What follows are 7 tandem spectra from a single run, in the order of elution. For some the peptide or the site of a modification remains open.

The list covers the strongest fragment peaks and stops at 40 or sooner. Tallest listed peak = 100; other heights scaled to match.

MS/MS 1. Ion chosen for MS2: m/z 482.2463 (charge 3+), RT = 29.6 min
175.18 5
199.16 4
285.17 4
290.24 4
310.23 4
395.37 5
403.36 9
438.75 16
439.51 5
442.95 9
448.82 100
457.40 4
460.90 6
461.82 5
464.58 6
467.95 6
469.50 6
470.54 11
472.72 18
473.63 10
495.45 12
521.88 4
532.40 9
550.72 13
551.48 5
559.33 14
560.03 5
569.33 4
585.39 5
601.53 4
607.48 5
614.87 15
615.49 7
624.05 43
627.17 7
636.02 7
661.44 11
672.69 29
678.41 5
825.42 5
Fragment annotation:
mz,ion
175.18,y1 +R
290.24,y2 +D
403.36,y3 +L
532.40,y4 +E
661.44,y5 +E
395.37,y6^2 +K
438.75,y7^2 +S
495.45,y8^2 +I
559.33,y9^2 +Q
624.05,y10^2 +E
672.69,y11^2 +P
199.16,b2 +TP
569.33,b5 +EQI
457.40,b8^2 +SKE
521.88,b9^2 +E
636.02,b11^2 +LD
614.87,y10-H2O^2
310.23,b3-H2O
Potential peptides:
1. TPEQISKEELDR (99%)
Calculated mass: 1443.7205 Da
Precursor error: -2.4 ppm
Explained intensity: 45%
Order taken from the database: none

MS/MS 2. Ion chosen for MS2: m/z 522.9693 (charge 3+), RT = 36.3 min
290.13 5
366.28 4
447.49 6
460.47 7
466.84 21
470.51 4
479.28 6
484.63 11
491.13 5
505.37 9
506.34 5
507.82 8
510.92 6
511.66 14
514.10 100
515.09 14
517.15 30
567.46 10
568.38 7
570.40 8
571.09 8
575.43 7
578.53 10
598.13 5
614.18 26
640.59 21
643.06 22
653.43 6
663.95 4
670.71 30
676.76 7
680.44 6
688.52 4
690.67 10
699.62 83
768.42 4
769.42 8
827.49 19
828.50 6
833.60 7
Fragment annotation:
mz,ion
484.63,y9^2
614.18,y12^2 +SGD
670.71,y13^2 +L
567.46,y5-H2O
680.44,y6-H2O
517.15,precursor-H2O^3
Potential peptides:
1. QVLSGDAVVIRGQPK (65%)

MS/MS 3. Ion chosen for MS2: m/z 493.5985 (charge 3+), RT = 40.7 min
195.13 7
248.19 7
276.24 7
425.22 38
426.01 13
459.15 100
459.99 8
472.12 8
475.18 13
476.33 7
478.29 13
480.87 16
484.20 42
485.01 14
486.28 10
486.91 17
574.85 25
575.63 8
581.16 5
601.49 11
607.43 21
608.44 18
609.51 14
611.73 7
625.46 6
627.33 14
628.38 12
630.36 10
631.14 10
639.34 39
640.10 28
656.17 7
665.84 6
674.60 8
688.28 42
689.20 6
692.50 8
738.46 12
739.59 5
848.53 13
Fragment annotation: none
Potential peptides: no reliable match

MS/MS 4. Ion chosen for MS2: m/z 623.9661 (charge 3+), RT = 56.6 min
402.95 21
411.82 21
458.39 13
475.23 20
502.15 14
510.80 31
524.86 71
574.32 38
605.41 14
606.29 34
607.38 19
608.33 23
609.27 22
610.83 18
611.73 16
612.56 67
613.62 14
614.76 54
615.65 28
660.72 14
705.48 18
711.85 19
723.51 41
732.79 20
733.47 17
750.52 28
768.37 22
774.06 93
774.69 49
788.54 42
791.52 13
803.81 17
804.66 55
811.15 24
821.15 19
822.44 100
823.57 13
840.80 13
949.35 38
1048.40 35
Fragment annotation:
mz,ion
609.27,y5
723.51,y6 +N
822.44,y7 +V
411.82,y7^2
610.83,y11^2
732.79,y13^2 +DE
949.35,b8
475.23,b8^2
1048.40,b9 +V
524.86,b9^2
574.32,b10^2 +V
803.81,b14-H2O^2
823.57,y7 isotope
Potential peptides:
1. YLEDEQNGVVNTFDVK (90%)
Calculated mass: 1868.8792 Da
Precursor error: -1.5 ppm
Explained intensity: 37%
Order taken from the database: Y1-E3, D4-E5, Q6-G8, T12-K16

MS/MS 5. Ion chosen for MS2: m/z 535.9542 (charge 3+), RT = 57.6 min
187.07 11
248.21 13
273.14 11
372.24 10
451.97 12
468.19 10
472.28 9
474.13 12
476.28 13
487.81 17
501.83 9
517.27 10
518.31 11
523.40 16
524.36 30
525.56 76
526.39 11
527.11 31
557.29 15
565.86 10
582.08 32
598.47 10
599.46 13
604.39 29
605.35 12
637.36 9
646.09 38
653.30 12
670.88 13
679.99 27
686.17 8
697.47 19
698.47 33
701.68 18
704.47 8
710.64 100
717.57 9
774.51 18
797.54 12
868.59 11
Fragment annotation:
mz,ion
248.21,y2 +TK
476.28,y4 +LD
604.39,y5 +Q
717.57,y6 +L
774.51,y7 +G
451.97,y8^2 +K
525.56,y9^2 +F
582.08,y10^2 +I
646.09,y11^2 +Q
710.64,y12^2 +E
474.13,y12^3
187.07,b2 +GE
557.29,b5 +EQI
704.47,b6 +F
501.83,b9^2 +KGL
565.86,b10^2 +Q
679.99,b12^2 +LD
670.88,b12-H2O^2
605.35,y5 isotope
Potential peptides:
1. GEEQIFKGLQLDTK (99%)
Calculated mass: 1604.8410 Da
Precursor error: -0.1 ppm
Explained intensity: 60%
Order taken from the database: G1-E2, L11-D12, T13-K14

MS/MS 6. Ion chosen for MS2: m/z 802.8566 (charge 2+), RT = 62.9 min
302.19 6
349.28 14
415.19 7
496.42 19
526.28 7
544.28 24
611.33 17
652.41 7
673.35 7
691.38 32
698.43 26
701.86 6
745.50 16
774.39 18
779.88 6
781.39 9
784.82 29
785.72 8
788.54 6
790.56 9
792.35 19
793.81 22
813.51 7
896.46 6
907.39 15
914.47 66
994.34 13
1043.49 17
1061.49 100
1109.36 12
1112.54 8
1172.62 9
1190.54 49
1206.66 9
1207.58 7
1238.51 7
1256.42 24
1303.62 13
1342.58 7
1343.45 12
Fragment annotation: none
Potential peptides: not identified

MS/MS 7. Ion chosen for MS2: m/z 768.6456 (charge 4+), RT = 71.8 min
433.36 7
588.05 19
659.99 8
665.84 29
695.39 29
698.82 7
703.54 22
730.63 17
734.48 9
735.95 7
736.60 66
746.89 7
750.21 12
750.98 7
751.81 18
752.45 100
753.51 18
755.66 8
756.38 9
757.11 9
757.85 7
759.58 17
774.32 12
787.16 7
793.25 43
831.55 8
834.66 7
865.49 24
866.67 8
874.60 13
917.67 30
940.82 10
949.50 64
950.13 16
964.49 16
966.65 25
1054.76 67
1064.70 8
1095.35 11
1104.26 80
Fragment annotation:
mz,ion
695.39,y5
865.49,y7 +IG
964.49,y8 +V
588.05,y10^2 +PI
949.50,b16^2
1054.76,b18^2 +PI
1104.26,b19^2 +V
736.60,b19^3
774.32,b20^3 +I
793.25,b21^3 +G
917.67,b24^3 +DEE
940.82,b16-H2O^2
1095.35,b19-H2O^2
734.48,b12^2 or y6-H2O
752.45,y6 or y13^2
866.67,y7 isotope
Potential peptides:
1. QLYEALNKYKDTTTDIPIVIGDEEFR (90%)
Calculated mass: 3070.5499 Da
Precursor error: +1.1 ppm
Explained intensity: 67%
Order taken from the database: Q1-I16, P17-I18, D22-E24, F25-R26

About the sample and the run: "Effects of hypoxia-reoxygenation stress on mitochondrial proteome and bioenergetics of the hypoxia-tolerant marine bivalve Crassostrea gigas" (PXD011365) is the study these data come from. Taxon: Magallana gigas. Sample details: material: gill mitochondria. The peptides result from digestion with trypsin. Fragment ions were generated by CID. The fragment scans are low resolution (about ±0.5 m/z).